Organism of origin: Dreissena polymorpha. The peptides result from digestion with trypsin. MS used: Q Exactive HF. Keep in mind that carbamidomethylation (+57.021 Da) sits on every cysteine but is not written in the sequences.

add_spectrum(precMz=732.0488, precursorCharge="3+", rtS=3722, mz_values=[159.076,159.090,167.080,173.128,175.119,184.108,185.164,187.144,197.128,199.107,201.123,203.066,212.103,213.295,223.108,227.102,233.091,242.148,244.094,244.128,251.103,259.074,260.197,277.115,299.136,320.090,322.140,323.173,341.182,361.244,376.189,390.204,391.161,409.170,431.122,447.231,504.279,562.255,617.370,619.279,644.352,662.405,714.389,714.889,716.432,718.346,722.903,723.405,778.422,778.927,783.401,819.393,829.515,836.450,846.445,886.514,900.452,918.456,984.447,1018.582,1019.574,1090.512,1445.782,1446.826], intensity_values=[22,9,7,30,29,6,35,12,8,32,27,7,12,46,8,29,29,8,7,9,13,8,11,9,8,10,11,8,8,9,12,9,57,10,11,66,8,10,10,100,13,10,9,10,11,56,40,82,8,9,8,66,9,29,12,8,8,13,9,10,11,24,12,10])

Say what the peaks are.
y1: 175.119
y4: 390.204
y5: 447.231
y6: 562.255
y7: 619.279
y8: 718.346
y9: 819.393
y10: 918.456
y12: 1090.512
b6: 716.432
b7: 829.515
y10-H2O: 900.452
a2: 185.164
int. M(ox)GD: 320.090
int. DFL: 376.189
int. KDFL: 504.279

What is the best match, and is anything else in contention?
IVKDFLIQM(ox)GDVTVGDGTGGR
Est. probability: 90%

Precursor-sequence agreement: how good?
The error is +6.6 ppm relative to the theoretical m/z of 732.0439.

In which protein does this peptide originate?
Peptidyl-prolyl cis-trans isomerase (DPMN_112725, A0A9D4KH20), residues 87 to 107.

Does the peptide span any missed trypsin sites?
1; cleavage was missed after K3.